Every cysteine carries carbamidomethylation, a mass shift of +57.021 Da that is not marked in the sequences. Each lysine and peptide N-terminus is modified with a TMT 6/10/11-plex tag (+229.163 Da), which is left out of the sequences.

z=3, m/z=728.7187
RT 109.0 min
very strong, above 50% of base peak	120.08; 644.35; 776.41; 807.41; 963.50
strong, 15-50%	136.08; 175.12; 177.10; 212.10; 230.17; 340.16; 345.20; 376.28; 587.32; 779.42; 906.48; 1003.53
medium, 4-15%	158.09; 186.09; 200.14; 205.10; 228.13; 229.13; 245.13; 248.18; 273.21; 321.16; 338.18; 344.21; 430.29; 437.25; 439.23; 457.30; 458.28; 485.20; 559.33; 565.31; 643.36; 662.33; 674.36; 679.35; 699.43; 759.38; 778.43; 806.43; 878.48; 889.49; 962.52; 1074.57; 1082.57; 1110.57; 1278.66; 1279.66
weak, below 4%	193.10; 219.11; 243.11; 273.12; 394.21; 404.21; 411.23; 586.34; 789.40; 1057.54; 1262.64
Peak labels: {"120.08": "imm F", "776.41": "y6", "807.41": "b5", "644.35": "b4", "963.50": "b7", "136.08": "imm Y", "779.42": "a5", "230.17": "intact tag", "340.16": "internal PNQ", "587.32": "b3", "175.12": "y1", "345.20": "b1", "906.48": "b6", "177.10": "internal GF-28", "212.10": "internal PN", "1003.53": "y8", "458.28": "b2", "565.31": "y4", "679.35": "y5", "205.10": "internal GF", "338.18": "y2", "439.23": "internal NLPN", "200.14": "internal NL-28", "889.49": "y7", "1074.57": "y9", "430.29": "a2", "1279.66": "y11 iso1", "186.09": "internal AN", "321.16": "y2-17", "1110.57": "b8", "158.09": "y1-17", "1278.66": "y11", "759.38": "y6-17", "878.48": "a6", "228.13": "internal NL", "1082.57": "a8", "437.25": "y3", "662.33": "y5-17", "559.33": "a3", "243.11": "internal NQ", "219.11": "internal FA", "789.40": "b5-18", "1057.54": "y9-17"}
First choice: N[+0.9840]LEGYVGFANLPNQVYR
Chance of being right: 0.98
Modified residues: deamidation on N1
Bond coverage: 16 of 16
Protein: Septin-7 (Septin7, O55131)
Species: Mus musculus
Precursor neutral mass: 2183.134 Da
Order not shown by the fragments: none

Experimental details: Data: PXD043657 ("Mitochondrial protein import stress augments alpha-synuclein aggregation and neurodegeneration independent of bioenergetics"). The biological material was derived from Mus musculus. Conditions of this sample: material: spinal cord, Triton X-100 insoluble fraction; extract: 0.5% Triton X-100 insoluble fraction. Protease used: trypsin. Spectra were acquired on Orbitrap Fusion Lumos.